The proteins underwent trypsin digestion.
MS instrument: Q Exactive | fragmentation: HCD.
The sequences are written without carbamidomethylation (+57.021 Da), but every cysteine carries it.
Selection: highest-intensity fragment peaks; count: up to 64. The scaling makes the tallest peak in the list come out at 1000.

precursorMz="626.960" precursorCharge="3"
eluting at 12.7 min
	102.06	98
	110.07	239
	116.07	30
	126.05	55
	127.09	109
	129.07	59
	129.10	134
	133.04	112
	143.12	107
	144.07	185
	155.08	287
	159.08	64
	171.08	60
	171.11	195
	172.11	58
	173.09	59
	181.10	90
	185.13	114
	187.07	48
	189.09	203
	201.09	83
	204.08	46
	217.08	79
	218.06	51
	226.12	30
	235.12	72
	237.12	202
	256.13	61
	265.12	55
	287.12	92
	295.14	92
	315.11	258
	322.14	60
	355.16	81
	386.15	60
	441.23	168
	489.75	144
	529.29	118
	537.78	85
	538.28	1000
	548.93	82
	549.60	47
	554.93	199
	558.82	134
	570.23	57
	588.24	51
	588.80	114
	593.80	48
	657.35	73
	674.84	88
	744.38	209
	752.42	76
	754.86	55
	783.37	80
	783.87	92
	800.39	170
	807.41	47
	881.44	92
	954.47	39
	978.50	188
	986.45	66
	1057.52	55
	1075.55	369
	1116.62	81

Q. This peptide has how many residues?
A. Length: 18 residues.

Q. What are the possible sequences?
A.
- DTPGCATTPPHSQASSVR(+10.01) (high)

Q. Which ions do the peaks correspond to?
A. imm(H) 110.07; int PG-CO 127.09; imm(C(cam)) 133.04; int PG 155.08; int AS 159.08; int AT 173.09; y(1) 185.13; a(2) 189.09; b(2) 217.08; int GC 218.06; int PH 235.12; int TPG 256.13; int PGC 315.11; int PGCA 386.15; y(8)²⁺ 441.23; y(9)²⁺ 489.75; y(10)²⁺ 538.28; y(16)³⁺ 554.93; int PGCATT 588.24; y(11)²⁺ 588.80; y(6) 657.35; y(13)²⁺ 674.84; y(7) 744.38; y(14)²⁺ 754.86; y(15)²⁺ 783.37; y(15)²⁺ iso1 783.87; y(8) 881.44; y(9) 978.50; y(10) 1075.55